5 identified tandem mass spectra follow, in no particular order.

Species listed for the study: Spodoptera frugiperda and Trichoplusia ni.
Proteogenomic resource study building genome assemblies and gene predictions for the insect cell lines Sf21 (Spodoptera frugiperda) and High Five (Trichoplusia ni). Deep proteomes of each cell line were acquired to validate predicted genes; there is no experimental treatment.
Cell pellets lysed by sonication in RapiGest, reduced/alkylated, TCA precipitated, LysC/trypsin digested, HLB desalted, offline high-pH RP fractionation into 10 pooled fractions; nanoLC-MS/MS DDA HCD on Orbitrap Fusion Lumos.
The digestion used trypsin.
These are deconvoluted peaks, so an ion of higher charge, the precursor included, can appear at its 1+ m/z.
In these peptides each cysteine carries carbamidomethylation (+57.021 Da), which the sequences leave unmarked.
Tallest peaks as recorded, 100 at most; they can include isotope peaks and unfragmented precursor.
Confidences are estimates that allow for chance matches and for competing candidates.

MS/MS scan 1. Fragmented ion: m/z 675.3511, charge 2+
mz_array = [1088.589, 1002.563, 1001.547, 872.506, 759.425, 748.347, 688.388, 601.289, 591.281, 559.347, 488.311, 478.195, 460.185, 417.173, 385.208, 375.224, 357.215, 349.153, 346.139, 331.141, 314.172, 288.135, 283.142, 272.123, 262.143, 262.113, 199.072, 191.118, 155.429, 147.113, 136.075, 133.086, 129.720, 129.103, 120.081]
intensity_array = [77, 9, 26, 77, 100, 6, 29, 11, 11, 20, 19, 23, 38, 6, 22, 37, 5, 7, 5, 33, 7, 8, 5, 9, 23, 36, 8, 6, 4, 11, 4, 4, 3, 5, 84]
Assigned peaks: [(147.113, "y1"), (262.143, "y2"), (375.224, "y3"), (488.311, "y4"), (559.347, "y5"), (688.388, "y6"), (759.425, "y7"), (872.506, "y8"), (1001.547, "y9"), (1088.589, "y10"), (349.153, "b3"), (478.195, "b4"), (591.281, "b5"), (129.103, "y1-H2O"), (357.215, "y3-H2O"), (331.141, "b3-H2O"), (460.185, "b4-H2O"), (272.123, "int AEA"), (314.172, "int ELA"), (385.208, "int LAEA"), (120.081, "imm(F)")]
Rank 1: (carb)-AFSELAEAILDK [probable]

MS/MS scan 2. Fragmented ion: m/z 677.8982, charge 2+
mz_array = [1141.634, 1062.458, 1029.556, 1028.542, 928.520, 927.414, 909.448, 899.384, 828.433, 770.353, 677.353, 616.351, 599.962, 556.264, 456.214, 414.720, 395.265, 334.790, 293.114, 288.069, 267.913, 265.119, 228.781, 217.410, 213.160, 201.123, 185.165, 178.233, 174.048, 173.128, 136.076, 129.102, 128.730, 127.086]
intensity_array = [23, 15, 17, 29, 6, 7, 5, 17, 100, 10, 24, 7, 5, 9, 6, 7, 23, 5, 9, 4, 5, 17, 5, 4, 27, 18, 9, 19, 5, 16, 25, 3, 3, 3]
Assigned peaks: [(616.351, "y5"), (828.433, "y7"), (414.720, "y7²⁺"), (1028.542, "y9"), (1141.634, "y10"), (213.160, "b2"), (395.265, "b4-H2O"), (185.165, "a2"), (173.128, "int IS-CO"), (201.123, "int IS")]
Rank 1: VLISLPDQGQKR at M+1 [probable]

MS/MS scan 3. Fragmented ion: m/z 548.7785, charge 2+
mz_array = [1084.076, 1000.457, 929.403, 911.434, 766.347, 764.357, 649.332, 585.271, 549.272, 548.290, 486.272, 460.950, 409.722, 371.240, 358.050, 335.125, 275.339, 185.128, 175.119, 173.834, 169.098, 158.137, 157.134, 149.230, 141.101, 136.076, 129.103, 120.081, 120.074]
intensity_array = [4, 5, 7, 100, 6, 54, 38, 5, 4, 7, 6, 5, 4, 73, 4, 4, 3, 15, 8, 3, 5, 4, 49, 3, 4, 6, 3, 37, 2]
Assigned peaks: [(175.119, "y1"), (371.240, "y3"), (486.272, "y4"), (649.332, "y5"), (764.357, "y6"), (911.434, "y7"), (185.128, "b2"), (157.134, "a2"), (120.081, "imm(F)"), (136.076, "imm(Y)"), (158.137, "a2 iso1")]
Rank 1: ALFDYDPVR at M+1 [secure]
Taxon: Trichoplusia ni

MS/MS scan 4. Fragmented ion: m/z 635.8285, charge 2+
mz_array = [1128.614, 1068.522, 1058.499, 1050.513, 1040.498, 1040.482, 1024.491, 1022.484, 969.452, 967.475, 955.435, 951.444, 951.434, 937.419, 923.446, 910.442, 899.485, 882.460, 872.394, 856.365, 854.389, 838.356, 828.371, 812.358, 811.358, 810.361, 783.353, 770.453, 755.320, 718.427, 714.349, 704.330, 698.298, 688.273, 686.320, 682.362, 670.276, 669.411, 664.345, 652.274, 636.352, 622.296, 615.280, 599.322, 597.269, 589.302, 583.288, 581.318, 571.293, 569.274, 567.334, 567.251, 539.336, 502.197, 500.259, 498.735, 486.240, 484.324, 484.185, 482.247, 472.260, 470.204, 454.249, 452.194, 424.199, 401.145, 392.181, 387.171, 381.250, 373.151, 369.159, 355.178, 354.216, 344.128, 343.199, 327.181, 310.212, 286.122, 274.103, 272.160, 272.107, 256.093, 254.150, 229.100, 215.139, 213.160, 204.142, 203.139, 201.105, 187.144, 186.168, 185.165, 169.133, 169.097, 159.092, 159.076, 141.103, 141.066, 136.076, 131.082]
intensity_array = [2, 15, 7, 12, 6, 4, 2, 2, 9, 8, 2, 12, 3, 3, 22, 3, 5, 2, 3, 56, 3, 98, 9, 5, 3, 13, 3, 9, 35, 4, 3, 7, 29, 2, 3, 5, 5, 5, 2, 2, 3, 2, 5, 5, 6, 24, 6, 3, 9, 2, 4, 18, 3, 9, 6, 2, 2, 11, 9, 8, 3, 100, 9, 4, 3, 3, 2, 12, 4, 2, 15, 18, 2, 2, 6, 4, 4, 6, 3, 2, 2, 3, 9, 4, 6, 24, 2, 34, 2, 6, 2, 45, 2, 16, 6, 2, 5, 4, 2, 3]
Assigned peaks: [(203.139, "y2"), (589.302, "y6"), (704.330, "y7"), (1058.499, "y10"), (213.160, "b2"), (310.212, "b3"), (381.250, "b4"), (567.334, "b5"), (682.362, "b6"), (910.442, "b8"), (967.475, "b9"), (1068.522, "b10"), (343.199, "y4-H2O"), (571.293, "y6-H2O"), (686.320, "y7-H2O"), (872.394, "y8-H2O"), (1040.482, "y10-H2O"), (664.345, "b6-H2O"), (1050.513, "b10-H2O"), (185.165, "a2"), (539.336, "a5"), (882.460, "a8"), (254.150, "int GTL-H2O"), (272.160, "int GTL"), (286.122, "int PMG"), (344.128, "int DPM"), (355.178, "int PAW"), (373.151, "int AWD"), (387.171, "int PMGT"), (470.204, "int PAWD"), (698.298, "int PAWDPM"), (159.092, "imm(W)"), (186.168, "a2 iso1"), (204.142, "y2 iso1")]
Rank 1: VLPAWDPMGTLA [secure]

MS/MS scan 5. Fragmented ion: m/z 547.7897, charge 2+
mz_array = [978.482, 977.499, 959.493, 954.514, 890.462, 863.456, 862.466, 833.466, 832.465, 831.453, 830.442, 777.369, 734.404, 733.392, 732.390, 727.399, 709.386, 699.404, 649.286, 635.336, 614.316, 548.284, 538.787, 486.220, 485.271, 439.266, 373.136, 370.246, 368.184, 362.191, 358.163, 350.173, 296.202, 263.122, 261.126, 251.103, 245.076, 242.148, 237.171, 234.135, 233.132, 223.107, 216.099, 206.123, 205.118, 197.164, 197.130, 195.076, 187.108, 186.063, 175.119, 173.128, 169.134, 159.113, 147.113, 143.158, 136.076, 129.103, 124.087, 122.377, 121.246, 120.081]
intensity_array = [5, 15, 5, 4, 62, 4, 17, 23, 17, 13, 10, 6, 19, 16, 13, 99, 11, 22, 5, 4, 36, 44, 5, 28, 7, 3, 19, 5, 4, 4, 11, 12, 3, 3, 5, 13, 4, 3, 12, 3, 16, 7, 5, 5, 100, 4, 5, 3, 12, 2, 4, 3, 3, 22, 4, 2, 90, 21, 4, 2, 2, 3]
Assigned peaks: [(205.118, "y2"), (368.184, "y3"), (370.246, "b3"), (485.271, "b4"), (614.316, "b5"), (727.399, "b6"), (890.462, "b7"), (977.499, "b8"), (187.108, "y2-H2O"), (350.173, "y3-H2O"), (709.386, "b6-H2O"), (959.493, "b8-H2O"), (699.404, "a6"), (862.466, "a7"), (538.787, "precursor-H2O²⁺"), (223.107, "int YS-CO"), (242.148, "int IQ"), (245.076, "int N(deam)E"), (251.103, "int YS"), (358.163, "int N(deam)EI"), (373.136, "int QN(deam)E"), (486.220, "int IQN(deam)E"), (136.076, "imm(Y)"), (206.123, "y2 iso1")]
Rank 1: KIQN(deam)EIYSV [secure]
Taxon: Trichoplusia ni